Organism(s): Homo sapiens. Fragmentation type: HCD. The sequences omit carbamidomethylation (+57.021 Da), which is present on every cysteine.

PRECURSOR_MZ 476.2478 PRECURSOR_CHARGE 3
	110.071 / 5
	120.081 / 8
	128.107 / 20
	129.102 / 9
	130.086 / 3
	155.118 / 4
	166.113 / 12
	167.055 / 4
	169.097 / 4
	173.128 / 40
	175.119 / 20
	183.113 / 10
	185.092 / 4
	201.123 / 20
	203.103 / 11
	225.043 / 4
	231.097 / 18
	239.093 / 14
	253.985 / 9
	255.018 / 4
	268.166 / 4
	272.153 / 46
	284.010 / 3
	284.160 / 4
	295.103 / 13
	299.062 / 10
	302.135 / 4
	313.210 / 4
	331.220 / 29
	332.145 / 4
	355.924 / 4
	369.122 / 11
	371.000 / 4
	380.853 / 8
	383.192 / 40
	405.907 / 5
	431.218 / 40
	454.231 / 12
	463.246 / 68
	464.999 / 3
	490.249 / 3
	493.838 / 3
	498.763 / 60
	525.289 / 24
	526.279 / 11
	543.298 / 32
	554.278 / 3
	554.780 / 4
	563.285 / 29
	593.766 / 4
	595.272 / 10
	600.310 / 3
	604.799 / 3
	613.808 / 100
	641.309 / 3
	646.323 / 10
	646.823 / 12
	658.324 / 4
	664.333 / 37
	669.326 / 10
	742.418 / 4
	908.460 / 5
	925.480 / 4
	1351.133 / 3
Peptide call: VTTEAPAVDPDRR
How sure: very strong, 99%
Monoisotopic mass: 1425.7212 Da
Mass error: +0.3 ppm
Explained intensity: 72%
From protein: Glypican-6 (GPC6, Q9Y625)
Position in protein: 513-525
Species: Homo sapiens
Labelled peaks: y2++ = 166.11, int. AP = 169.10, a2 = 173.13, y1 = 175.12, b2-H2O = 183.11, int. TT-H2O = 185.09, b2 = 201.12, int. TT = 203.10, int. TE = 231.10, int. PAV = 268.17, y4++ = 272.15, b3-H2O = 284.16, int. TEA = 302.14, y2-H2O = 313.21, y2 = 331.22, int. TTE = 332.15, int. PAVD = 383.19, y8++ = 463.25, y9-NH3++ = 490.25, y9++ = 498.76, y4-H2O = 525.29, y4 = 543.30, y10-H2O++ = 554.28, y10-H2O++ 13C = 554.78, y10++ = 563.29, int. PAVDPD = 595.27, y11-H2O++ = 604.80, y11++ = 613.81, y5 = 658.32, y12++ = 664.33, y8-NH3 = 908.46, y8 = 925.48